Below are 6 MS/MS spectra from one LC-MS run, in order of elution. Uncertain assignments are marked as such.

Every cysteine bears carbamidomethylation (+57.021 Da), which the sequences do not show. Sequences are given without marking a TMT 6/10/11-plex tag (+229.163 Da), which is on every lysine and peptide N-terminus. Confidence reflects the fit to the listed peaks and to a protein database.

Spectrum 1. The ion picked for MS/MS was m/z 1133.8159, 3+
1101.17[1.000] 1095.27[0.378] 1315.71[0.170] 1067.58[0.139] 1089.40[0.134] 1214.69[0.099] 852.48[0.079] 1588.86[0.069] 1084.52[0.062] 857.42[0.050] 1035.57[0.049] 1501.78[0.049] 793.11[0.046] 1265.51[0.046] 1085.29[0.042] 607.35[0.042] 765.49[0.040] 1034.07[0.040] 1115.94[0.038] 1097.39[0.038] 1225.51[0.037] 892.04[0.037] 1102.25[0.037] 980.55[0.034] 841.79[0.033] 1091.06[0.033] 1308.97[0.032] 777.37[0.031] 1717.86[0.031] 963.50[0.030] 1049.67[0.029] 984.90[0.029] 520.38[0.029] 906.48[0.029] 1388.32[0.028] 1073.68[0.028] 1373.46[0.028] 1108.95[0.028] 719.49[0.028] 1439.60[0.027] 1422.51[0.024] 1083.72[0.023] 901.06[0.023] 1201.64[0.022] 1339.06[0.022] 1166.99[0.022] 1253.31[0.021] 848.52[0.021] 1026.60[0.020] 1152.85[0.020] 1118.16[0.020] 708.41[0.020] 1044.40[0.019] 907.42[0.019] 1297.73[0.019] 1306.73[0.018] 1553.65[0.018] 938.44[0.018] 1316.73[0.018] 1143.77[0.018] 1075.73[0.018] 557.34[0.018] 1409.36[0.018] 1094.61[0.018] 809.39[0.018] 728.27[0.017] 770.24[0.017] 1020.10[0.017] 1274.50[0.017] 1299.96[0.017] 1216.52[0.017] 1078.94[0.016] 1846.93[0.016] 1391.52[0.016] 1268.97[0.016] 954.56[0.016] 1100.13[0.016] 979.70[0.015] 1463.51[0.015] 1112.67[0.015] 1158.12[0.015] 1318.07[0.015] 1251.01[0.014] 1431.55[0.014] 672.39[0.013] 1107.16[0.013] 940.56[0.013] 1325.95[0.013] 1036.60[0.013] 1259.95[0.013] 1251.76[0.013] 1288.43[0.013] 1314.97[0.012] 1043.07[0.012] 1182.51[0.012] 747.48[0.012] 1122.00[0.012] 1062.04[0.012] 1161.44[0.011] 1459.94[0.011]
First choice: GNS(ph)SDHEGCWNEESWTFSQSGTSGSK, probability 50% / GNSS(ph)DHEGCWNEESWTFSQSGTSGSK, probability 45%
The peaks do not settle the modification site.
Measured neutral mass: 3398.426 Da
Assigned peaks, taking the likeliest candidate: y3 520.38, y4 607.35, y6 765.49, y7 852.48, y8 980.55, y9 1067.58, y10 1214.69, y11 1315.71, y12 1501.78, y13 1588.86, y14 1717.86, y15 1846.93, b10 1439.60, b11²⁺ 777.37, b12²⁺ 841.79, b13²⁺ 906.48, b17²⁺ 1166.99, y8-NH3 963.50, b10-NH3 1422.51, b12-H3PO4²⁺ 793.11, b13-H3PO4²⁺ 857.42, b14-H3PO4²⁺ 901.06, b16-H2O²⁺ 1084.52, b19-H2O²⁺ 1265.51, precursor-H3PO4³⁺ 1101.17, y11 13C 1316.73

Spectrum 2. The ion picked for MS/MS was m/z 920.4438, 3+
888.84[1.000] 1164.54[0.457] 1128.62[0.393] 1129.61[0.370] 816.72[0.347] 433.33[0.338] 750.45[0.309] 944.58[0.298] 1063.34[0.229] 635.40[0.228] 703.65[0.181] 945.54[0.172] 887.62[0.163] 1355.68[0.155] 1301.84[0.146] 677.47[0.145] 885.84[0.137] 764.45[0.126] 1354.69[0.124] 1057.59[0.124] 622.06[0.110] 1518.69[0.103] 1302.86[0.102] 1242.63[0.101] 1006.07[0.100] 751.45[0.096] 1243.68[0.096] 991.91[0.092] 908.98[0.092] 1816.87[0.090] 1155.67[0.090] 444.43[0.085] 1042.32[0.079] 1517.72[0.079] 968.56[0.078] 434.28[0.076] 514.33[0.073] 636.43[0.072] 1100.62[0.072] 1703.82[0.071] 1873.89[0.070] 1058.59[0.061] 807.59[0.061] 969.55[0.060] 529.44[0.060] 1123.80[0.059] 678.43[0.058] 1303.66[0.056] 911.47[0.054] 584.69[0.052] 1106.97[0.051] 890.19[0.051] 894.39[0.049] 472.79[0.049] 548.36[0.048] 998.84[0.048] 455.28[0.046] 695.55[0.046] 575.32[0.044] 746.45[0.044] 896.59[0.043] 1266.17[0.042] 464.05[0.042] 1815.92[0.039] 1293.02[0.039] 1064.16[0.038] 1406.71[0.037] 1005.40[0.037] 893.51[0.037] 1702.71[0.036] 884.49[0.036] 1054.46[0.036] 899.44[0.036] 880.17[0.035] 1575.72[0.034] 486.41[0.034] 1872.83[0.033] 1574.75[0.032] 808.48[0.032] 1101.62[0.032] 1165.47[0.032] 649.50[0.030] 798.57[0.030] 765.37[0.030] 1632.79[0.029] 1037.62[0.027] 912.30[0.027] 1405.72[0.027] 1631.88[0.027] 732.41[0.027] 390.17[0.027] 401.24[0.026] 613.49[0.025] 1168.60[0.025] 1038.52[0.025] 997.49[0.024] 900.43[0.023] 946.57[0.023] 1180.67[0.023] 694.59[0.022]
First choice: GNLYSFGCPEYGQLGHN(deam)SDGK, probability 99%
Mods: deamidation on N17 | Chemical formula: C115[13C]8H181N29[15N]2O39S | Mass error: +1.2 ppm | Measured neutral mass: 2758.310 Da | Residues the ladder does not order: G1-N2, P9-E10, G20-K21
Assigned peaks: y2 433.33, y3 548.36, y4 635.40, y5 750.45, y6²⁺ 444.43, y7 944.58, y7²⁺ 472.79, y8 1057.59, y8²⁺ 529.44, y10 1242.63, y10²⁺ 622.06, y11 1405.72, y11²⁺ 703.65, y13 1631.88, y13²⁺ 816.72, y14²⁺ 896.59, y18²⁺ 1123.80, b2 401.24, b3 514.33, b4 677.47, b5 764.45, b6 911.47, b7 968.56, b8 1128.62, b10 1354.69, b11 1517.72, b12 1574.75, b14 1815.92, b17²⁺ 1063.34, y5-H2O 732.41, y9-NH3 1168.60, b5-H2O 746.45, b6-H2O 893.51, b14-H2O²⁺ 899.44, a3 486.41, a8 1100.62, y6 or y14-H2O²⁺ 887.62, y2 13C 434.28, y4 13C 636.43, b4 13C 678.43, y5 13C 751.45, b5 13C 765.37, b6 13C 912.30, y7 13C 945.54, b7 13C 969.55, y8 13C 1058.59, y10 13C 1243.68, b12 13C 1575.72, y13 13C 1632.79

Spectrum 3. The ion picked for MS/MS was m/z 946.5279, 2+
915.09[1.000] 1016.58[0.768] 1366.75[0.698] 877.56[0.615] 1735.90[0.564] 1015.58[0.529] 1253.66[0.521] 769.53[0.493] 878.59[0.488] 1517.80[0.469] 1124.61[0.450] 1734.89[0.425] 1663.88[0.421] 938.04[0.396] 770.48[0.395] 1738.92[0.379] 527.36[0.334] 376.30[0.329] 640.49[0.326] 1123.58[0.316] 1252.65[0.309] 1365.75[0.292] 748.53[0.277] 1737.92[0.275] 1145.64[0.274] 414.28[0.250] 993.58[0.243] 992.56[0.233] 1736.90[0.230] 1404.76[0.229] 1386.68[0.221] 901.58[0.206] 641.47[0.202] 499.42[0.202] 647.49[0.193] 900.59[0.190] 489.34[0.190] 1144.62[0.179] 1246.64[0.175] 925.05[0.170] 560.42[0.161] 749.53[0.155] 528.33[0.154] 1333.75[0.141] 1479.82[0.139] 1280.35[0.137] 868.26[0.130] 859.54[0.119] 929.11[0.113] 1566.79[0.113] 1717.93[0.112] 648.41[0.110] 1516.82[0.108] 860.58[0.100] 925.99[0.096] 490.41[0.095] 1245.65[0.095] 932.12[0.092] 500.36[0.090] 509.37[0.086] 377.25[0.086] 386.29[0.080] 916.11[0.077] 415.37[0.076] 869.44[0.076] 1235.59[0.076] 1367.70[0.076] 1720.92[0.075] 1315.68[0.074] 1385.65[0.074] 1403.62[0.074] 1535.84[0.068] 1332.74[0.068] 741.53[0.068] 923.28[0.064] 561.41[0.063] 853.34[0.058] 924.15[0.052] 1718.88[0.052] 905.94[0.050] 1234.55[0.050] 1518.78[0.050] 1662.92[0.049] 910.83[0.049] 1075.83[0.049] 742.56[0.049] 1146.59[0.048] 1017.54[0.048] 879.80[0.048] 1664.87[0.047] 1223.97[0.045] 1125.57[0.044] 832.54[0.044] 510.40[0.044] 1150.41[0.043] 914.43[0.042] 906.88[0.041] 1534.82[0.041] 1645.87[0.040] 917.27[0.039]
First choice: PSILEMDETSALK, probability 99%
Mods: only the fixed ones | Chemical formula: C77[13C]8H144N16[15N]2O27S | Mass error: +1.8 ppm | Measured neutral mass: 1891.041 Da | Residues the ladder does not order: P1-S2
Assigned peaks: y1 376.30, y2 489.34, y3 560.42, y4 647.49, y5 748.53, y6 877.56, y7 992.56, y8 1123.58, y9 1252.65, y10 1365.75, b2 414.28, b3 527.36, b4 640.49, b5 769.53, b6 900.59, b7 1015.58, b8 1144.62, b9 1245.65, b10 1332.74, b11 1403.62, b12 1516.82, y6-H2O 859.54, y9-H2O 1234.55, y9-NH3 1235.59, b3-H2O 509.37, b10-NH3 1315.68, b11-H2O 1385.65, a2 386.29, a3 499.42, a5 741.53, y1 13C 377.25, b2 13C 415.37, b3 13C 528.33, y3 13C 561.41, y5 13C 749.53

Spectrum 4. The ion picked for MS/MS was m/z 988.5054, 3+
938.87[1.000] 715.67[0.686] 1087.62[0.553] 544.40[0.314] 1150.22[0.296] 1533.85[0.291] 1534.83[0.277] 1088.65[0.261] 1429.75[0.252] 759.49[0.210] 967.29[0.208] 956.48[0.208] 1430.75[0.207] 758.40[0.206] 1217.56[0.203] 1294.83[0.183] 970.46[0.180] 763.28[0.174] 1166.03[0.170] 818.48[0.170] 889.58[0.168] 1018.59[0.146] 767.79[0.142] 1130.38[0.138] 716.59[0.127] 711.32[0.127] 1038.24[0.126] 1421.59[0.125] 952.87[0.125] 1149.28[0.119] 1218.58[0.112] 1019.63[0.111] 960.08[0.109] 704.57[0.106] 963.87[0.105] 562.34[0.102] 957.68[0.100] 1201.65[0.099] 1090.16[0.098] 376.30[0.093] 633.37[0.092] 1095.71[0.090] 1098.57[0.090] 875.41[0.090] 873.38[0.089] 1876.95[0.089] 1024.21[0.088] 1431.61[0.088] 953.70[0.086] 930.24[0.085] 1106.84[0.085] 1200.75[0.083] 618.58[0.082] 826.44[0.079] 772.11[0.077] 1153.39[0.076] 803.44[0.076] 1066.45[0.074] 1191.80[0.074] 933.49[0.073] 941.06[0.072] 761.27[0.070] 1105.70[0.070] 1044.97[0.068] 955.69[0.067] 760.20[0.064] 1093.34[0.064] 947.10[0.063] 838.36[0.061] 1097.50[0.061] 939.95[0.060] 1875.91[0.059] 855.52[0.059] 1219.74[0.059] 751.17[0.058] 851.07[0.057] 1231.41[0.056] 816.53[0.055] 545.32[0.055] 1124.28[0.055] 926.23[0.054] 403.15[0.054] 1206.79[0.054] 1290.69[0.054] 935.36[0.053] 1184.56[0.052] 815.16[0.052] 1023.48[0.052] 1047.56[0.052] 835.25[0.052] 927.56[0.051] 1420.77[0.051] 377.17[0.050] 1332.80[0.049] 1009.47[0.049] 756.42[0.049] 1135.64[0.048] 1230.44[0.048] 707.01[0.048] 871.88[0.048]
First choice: DLCSITVSGEEIPNMPPEM(ox)QLK as its M+1 isotope, probability 85% / DLCSITVSGEEIPN(deam)MPPEM(ox)QLK, probability 5%
The extra dalton could be deamidation or an isotope peak.
Mods: oxidation on M19 | Chemical formula: C121[13C]8H214N28[15N]2O42S3 | Measured neutral mass: 2962.494 Da (M+1 peak) | Residues the ladder does not order: D1-I5, T6-V7, G9-E11, P16-L21
Assigned peaks, taking the likeliest candidate: y1 376.30, y7 1087.62, y7²⁺ 544.40, y9 1332.80, y10 1429.75, y10²⁺ 715.67, y11²⁺ 772.11, b5 818.48, b7 1018.59, b8 1105.70, b11 1420.77, b11²⁺ 711.32, b12 1533.85, b12²⁺ 767.79, b14²⁺ 873.38, b15 1875.91, b15²⁺ 938.87, y8-H2O 1200.75, y8-NH3 1201.65, b12-H2O²⁺ 758.40, b7 13C 1019.63, y7 13C 1088.65, y10 13C 1430.75, b12 13C 1534.83

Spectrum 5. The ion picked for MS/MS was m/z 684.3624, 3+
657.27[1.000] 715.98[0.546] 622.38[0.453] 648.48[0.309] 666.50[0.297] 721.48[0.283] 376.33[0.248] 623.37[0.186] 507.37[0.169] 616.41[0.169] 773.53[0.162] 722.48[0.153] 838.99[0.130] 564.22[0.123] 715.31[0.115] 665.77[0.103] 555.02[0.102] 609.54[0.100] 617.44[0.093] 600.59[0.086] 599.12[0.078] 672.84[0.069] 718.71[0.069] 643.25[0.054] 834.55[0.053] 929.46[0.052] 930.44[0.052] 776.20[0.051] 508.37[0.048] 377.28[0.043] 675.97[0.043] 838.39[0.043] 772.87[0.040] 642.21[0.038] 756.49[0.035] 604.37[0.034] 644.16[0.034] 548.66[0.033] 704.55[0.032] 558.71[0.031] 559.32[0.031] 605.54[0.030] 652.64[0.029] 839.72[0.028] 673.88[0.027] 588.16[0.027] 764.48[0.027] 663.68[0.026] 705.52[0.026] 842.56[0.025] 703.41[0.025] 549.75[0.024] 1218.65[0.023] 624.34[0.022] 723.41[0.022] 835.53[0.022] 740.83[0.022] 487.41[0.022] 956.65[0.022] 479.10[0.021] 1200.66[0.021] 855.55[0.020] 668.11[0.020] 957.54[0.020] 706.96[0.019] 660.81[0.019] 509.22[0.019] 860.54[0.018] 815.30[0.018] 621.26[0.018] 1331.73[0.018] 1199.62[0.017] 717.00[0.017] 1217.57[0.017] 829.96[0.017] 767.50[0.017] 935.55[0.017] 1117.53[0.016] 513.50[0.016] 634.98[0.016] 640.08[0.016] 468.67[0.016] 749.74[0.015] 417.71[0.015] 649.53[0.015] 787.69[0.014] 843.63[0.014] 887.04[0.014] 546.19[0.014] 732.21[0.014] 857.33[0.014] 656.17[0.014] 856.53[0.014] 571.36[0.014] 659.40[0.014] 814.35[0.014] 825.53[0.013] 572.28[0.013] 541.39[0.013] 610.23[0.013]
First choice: SWLPQ(deam)NCTLVDMK, probability 65% / SWLPQN(deam)CTLVDMK, probability 30%
The peaks do not settle the modification site.
Measured neutral mass: 2050.065 Da
Assigned peaks, taking the likeliest candidate: y1 376.33, y2 507.37, y3 622.38, y4 721.48, y5 834.55, b3 616.41, b5 842.56, b6 956.65, b8²⁺ 609.54, b9²⁺ 665.77, b10²⁺ 715.31, y3-H2O 604.37, y4-H2O 703.41, b8-H2O²⁺ 600.59, b9-H2O²⁺ 657.27, y1 13C 377.28, y2 13C 508.37, y3 13C 623.37, y4 13C 722.48, y5 13C 835.53, b5 13C 843.63

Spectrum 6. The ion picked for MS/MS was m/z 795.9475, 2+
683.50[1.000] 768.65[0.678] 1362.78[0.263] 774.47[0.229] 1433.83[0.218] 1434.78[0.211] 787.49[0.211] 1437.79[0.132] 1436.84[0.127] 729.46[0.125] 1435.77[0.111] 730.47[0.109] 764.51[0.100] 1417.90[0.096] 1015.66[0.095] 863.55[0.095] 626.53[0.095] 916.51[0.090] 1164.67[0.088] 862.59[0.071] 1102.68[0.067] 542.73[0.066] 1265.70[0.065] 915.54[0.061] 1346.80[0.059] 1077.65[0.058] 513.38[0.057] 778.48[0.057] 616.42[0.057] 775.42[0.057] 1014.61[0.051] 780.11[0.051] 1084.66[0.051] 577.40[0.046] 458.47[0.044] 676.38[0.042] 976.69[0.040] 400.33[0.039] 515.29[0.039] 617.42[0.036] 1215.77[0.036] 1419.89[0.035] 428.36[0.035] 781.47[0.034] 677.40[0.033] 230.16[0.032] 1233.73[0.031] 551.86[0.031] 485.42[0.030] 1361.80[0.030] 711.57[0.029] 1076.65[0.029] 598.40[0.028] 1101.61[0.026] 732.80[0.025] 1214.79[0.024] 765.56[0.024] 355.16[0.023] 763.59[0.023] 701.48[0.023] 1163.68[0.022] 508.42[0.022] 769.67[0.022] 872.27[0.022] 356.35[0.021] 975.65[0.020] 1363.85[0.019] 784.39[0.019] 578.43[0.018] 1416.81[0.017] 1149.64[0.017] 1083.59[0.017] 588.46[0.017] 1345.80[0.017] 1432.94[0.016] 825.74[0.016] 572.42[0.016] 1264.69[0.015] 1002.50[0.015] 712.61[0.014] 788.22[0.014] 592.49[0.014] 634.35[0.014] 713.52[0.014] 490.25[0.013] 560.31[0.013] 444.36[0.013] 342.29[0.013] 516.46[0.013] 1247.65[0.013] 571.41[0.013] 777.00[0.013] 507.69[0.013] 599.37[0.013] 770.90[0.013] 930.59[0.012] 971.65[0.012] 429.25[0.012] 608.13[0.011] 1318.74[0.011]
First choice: PTSTIWVSMLAR, probability 90%
Mods: only the fixed ones | Chemical formula: C69[13C]4H120N17[15N]O19S | Mass error: +0.1 ppm | Measured neutral mass: 1589.880 Da | Residues the ladder does not order: P1-T2, M9-R12
Assigned peaks: y5 577.40, y6 676.38, y7 862.59, y8 975.65, y9 1076.65, y10 1163.68, b2 428.36, b3 515.29, b4 616.42, b5 729.46, b6 915.54, b7 1014.61, b8 1101.61, b4-H2O 598.40, b5-H2O 711.57, b9-H2O 1214.79, a2 400.33, a5 701.48, b2 13C 429.25, b3 13C 516.46, y5 13C 578.43, b4-H2O 13C 599.37, b5-H2O 13C 712.61

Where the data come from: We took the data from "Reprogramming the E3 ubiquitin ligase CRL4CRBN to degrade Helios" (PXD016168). Sample organism: Homo sapiens. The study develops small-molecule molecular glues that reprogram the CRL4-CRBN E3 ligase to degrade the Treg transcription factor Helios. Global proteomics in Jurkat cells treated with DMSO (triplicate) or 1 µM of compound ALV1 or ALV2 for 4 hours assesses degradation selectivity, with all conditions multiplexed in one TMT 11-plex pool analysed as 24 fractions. Urea lysis, reduction/alkylation, methanol/chloroform precipitation, LysC/trypsin digestion, TMT 11-plex labelling, high-pH reversed-phase fractionation into 24 pooled fractions; nanoLC 190 min gradient on Orbitrap Fusion Lumos. Conditions of this sample: run type: fraction series; strain: Jurkat; material: cells; health: T-cell acute lymphoblastic leukemia cell line; time: 4 hours; tmt channels: vehicle (DMSO) x3, ALV1 1 µM, ALV2 1 µM; fraction: 8. Proteins were cut into peptides with trypsin. Acquired on Orbitrap Fusion Lumos with CID. Fragments were measured at unit resolution, so match them within 0.5 m/z.